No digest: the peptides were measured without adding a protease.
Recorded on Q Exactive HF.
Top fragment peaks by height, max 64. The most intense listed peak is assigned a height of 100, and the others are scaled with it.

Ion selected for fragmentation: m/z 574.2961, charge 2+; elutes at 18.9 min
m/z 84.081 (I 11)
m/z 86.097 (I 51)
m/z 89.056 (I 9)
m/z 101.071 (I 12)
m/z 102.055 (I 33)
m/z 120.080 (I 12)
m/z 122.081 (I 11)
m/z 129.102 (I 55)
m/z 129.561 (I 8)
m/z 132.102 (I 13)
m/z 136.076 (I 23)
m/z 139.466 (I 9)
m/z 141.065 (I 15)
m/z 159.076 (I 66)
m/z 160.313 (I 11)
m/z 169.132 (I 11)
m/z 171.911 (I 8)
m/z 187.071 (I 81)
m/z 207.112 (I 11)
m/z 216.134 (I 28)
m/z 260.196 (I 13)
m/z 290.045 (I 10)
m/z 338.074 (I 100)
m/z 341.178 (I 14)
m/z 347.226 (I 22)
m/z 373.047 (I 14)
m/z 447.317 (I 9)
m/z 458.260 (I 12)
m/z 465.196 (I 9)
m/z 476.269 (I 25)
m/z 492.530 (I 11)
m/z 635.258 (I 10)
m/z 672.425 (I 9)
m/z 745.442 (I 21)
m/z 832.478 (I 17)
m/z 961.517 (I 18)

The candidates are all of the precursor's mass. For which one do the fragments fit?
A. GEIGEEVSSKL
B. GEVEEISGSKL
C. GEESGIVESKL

C, GEESGIVESKL. Ion matches (b and y): 5 for A, 5 for B and 8 for C.

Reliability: 99%
Peaks accounted for:
84.081	imm. K-NH3
86.097	imm. L/I
102.055	imm. E
132.102	y1
159.076	a2
187.071	b2
216.134	int(SK)
260.196	y2
347.226	y3
458.260	y4-H2O
476.269	y4
745.442	y7
832.478	y8
961.517	y9